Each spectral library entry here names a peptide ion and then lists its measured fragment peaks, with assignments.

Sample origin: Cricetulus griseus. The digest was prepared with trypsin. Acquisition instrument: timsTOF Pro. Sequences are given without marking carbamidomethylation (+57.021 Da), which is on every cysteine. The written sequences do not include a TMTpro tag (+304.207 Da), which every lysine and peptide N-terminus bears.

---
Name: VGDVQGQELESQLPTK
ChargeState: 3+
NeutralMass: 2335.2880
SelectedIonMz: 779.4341
peaks:
  105.07: 5
  110.07: 4
  136.08: 14
  141.07: 8
  169.07: 11
  172.08: 4
  173.14: 3
  175.13: 4
  197.13: 5
  201.14: 5
  239.10: 4
  251.25: 59
  255.25: 71
  259.26: 91
  263.27: 71
  265.28: 82
  303.08: 3
  315.14: 10
  317.17: 9
  329.18: 3  # int. SQL
  333.18: 5
  341.17: 8
  361.12: 4
  369.20: 5
  371.17: 10
  373.12: 10
  397.13: 3
  404.28: 4  # b1+
  439.26: 3
  443.20: 3
  451.32: 10  # y1+
  457.73: 3
  552.37: 6  # y2+
  576.33: 22  # b3+
  580.33: 6
  595.21: 3
  615.83: 3
  648.42: 4
  649.42: 100  # y3+
  674.40: 7
  675.40: 32  # b4+
  697.39: 4
  762.51: 19  # y4+
  775.46: 3
  796.46: 5
  803.45: 42  # b5+
  805.44: 3
  833.43: 4
  860.48: 16  # b6+
  890.56: 3  # y5+
  971.49: 3
  977.60: 4  # y6+
  988.54: 16  # b7+
  1046.53: 3
  1100.54: 5  # b8-NH3+
  1117.58: 55  # b8+
  1203.53: 4
  1230.66: 3  # b9+
  1286.57: 3
  1304.58: 3
  1427.76: 4
  1556.89: 26
  1560.79: 15
  1687.89: 8  # b13+
Match confidence: 99%